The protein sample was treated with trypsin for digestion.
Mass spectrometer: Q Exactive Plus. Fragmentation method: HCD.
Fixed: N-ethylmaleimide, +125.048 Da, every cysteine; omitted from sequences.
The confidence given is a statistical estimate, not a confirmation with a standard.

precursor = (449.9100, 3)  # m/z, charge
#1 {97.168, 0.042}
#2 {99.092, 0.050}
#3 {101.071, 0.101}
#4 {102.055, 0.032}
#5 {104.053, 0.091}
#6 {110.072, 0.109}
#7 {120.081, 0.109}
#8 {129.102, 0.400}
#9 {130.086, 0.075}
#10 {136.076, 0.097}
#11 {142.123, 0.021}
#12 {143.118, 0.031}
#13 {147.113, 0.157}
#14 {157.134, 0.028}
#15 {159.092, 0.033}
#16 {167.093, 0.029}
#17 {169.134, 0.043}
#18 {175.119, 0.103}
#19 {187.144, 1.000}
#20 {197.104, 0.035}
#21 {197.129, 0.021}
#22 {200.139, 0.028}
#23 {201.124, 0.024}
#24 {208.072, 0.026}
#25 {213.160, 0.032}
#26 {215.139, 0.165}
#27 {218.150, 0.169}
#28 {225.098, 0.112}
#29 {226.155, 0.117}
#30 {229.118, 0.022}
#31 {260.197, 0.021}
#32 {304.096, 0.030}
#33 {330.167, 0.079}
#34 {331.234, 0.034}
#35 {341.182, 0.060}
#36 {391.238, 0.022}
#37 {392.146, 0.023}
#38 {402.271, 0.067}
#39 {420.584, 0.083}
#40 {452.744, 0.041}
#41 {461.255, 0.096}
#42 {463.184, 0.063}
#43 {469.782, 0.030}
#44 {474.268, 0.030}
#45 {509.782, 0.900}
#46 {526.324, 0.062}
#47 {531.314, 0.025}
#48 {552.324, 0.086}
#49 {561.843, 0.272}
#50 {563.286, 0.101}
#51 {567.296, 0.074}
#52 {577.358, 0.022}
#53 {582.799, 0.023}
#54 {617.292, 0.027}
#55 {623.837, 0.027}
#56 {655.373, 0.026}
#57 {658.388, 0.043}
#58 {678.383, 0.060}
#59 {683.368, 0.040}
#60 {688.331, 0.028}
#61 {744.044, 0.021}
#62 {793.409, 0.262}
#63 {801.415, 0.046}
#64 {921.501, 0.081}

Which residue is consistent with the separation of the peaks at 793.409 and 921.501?
gap=128.092; residue=lysine (K); residue mass=128.095

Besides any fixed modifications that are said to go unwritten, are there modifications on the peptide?
No, none to report.

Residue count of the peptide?
The peptide is 12 residues long.

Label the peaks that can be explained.
187.144 a2+, 509.782 y9++, 129.102 y1-H2O+, 793.409 y7+, 218.150 y2+, 215.139 b2+, 147.113 y1+, 226.155 internal PK, 120.081 immonium F, 461.255 y8++, 921.501 y8+, 330.167 b3+, 130.086 y1-NH3+, 567.296 y10++, 402.271 y4+, 463.184 internal DFEA, 341.182 internal DPK, 678.383 y6+, 452.744 y8-NH3++, 331.234 y3+, 102.055 immonium E, 200.139 y2-H2O+, 688.331 internal PKDFEA, 623.837 y11++, 617.292 internal PKDFE, 531.314 y5+, 201.124 y2-NH3+, 392.146 internal DFE, 229.118 internal LD, 197.129 b2-H2O+

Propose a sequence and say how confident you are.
{"TLDPKDFEAIAK": "99%"}

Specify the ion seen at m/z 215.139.
m/z 215.139 is due to b2+, that is, the first 2 residues (TL), charge 1+.